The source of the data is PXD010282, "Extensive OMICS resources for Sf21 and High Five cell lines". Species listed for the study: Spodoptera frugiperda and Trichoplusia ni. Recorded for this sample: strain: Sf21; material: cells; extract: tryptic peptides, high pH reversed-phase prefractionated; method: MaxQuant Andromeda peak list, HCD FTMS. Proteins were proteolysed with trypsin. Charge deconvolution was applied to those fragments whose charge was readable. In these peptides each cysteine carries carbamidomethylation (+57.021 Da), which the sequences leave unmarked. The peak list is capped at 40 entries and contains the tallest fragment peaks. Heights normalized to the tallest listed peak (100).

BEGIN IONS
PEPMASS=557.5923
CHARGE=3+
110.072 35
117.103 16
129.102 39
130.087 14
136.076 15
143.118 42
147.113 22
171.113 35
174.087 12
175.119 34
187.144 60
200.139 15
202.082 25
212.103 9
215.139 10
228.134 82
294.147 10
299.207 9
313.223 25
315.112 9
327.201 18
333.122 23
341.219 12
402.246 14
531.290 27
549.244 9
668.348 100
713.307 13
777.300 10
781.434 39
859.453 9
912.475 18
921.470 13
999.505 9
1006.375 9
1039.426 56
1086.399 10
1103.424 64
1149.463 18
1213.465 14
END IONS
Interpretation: LGGIVQPNDGECHM(+15.99)K
Conf.: high, 99%
Modified residues: oxidation on M14
Monoisotopic mass: 1669.7552 Da
Precursor mass error: -0.1 ppm
Explained intensity: 52%
Bond coverage: 8 of 14
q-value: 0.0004
Peak annotations:
  110.072 Imm-H
  129.102 y1-H2O
  130.087 y1-NH3
  143.118 a2
  147.113 y1
  171.113 b2
  200.139 a3
  228.134 b3
  294.147 y2
  313.223 a4
  327.201 int(GGIV)
  341.219 b4
  713.307 y6-CH4SO
  777.300 y6
  1006.375 y8
  1039.426 y9-CH4SO
  1086.399 y9-NH3
  1103.424 y9
  1213.465 y10-H2O